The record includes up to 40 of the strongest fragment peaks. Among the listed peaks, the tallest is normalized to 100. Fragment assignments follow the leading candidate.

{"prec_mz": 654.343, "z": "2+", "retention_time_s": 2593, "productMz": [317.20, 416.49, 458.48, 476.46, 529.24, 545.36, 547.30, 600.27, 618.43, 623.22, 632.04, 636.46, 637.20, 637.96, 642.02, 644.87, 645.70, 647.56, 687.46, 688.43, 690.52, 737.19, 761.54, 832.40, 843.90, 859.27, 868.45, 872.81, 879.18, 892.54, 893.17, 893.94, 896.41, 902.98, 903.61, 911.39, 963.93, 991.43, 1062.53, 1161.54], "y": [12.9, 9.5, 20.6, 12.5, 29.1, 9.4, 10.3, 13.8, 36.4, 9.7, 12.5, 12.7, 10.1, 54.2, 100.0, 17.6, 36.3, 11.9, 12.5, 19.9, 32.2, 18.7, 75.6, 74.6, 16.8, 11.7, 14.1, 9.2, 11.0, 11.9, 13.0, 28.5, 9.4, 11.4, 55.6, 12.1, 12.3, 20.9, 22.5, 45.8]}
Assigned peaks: 317.20 y3, 416.49 y4, 690.52 y6, 761.54 y7, 832.40 y8, 903.61 y9, 545.36 y11^2, 476.46 b5, 547.30 b6, 618.43 b7, 892.54 b9, 991.43 b10, 1062.53 b11, 1161.54 b12, 529.24 b6-18, 600.27 b7-18, 645.70 p-18^2
What it could be:
- FASVAAAC[Carbamidomethyl]NVAVK | 0.99
Molecular formula: C57H94N16O17S
Theoretical neutral mass: 1306.6704 Da
Share of listed intensity explained: 53%
Cleavages seen: 9 of 12
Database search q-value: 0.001
Precursor neutral mass: 1306.671 Da
Residues whose order the peaks leave open: F1-A2, S3-V4, C8-N9

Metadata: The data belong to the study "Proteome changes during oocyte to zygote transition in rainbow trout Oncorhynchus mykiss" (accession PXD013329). The sample was sourced from Oncorhynchus mykiss. Conditions of this sample: material: egg; extract: 1% SDS lysate, in-gel trypsin digest. Digestion: trypsin. The measurements used LTQ Orbitrap Elite as the mass spectrometer and CID for fragmentation. Expect fragment mass errors of up to 0.5 m/z.